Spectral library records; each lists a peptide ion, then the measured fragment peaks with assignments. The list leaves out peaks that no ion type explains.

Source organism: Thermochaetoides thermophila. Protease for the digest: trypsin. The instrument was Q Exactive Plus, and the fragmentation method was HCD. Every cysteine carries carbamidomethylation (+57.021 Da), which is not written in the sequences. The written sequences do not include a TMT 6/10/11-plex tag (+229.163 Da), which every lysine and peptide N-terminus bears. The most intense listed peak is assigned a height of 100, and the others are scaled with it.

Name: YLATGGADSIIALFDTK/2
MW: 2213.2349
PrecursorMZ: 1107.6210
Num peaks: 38
120.080 9 imm(F)
230.169 76 tag ion
365.237 26 a1
376.274 34 y1
393.232 56 b1
477.322 100 y2
506.316 63 b2
577.353 43 b3
592.348 26 y3
650.410 6 a4
678.400 32 b4
735.420 15 b5
739.416 30 y4
792.445 14 b6
835.489 9 a7
852.499 29 y5
863.481 19 b7
923.538 40 y6
978.505 44 b8
1036.622 34 y7
1047.534 9 b9-H2O
1065.530 23 b9
1098.615 12 parent-H2O^2+
1099.117 30 parent-NH3^2+
1149.695 5 y8
1150.622 6 a10
1160.608 7 b10-H2O
1178.622 36 b10
1236.737 26 y9
1291.704 25 b11
1362.745 23 b12
1422.798 5 y11
1475.831 9 b13
1476.828 10 b13 isotope
1536.842 16 y13
1637.885 12 y14
1709.924 8 a15
1737.931 13 b15
Confidence in the match: confident, 99%